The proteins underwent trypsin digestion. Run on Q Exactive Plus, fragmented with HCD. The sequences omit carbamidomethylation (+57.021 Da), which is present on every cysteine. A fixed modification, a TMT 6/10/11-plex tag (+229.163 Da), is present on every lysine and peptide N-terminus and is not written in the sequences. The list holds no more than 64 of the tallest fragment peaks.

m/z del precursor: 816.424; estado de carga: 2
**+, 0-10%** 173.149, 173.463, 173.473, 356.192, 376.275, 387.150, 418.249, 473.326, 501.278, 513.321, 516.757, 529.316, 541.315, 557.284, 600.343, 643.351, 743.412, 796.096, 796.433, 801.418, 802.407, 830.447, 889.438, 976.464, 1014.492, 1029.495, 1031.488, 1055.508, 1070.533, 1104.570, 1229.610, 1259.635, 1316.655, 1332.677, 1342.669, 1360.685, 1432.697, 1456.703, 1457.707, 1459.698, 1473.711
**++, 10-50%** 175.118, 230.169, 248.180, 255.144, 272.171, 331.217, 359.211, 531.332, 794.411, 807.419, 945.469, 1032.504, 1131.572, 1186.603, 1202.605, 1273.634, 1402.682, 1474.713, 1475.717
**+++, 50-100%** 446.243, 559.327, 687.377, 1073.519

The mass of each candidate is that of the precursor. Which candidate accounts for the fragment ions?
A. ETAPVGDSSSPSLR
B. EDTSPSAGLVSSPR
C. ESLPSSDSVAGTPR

Option C: ESLPSSDSVAGTPR.

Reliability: 99%
Identified fragments:
  175.12 y1
  230.17 cleaved tag
  255.14 y2-NH3
  272.17 y2
  331.22 a1
  356.19 y3-NH3
  359.21 b1
  387.15 internal PSSD
  418.25 a2
  446.24 b2
  501.28 y5
  531.33 a3
  541.32 b3-H2O
  559.33 b3
  600.34 y6
  687.38 y7
  743.41 b5
  802.41 y8
  807.42 precursor-H2O^2
  830.45 b6
  889.44 y9
  945.47 b7
  976.46 y10
  1014.49 b8-H2O
  1032.50 b8
  1055.51 y11-H2O
  1073.52 y11
  1131.57 b9
  1186.60 y12
  1202.61 b10
  1259.64 b11
  1273.63 y13
  1332.68 a12
  1342.67 b12-H2O
  1360.69 b12